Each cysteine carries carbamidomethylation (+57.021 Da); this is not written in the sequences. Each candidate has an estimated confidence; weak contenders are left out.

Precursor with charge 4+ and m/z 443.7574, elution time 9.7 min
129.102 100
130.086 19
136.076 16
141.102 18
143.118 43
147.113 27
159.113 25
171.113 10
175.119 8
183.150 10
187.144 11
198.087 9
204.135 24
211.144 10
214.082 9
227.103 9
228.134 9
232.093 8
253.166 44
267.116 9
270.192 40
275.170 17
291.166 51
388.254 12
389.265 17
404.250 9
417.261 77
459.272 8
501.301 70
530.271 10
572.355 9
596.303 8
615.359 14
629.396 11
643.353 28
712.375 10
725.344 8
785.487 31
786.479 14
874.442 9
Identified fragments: no ion series assigned
Leading candidate: unidentified

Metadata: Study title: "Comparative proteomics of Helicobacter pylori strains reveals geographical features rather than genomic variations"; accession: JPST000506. Sample conditions: organism: Helicobacter pylori. The proteins had been digested by trypsin.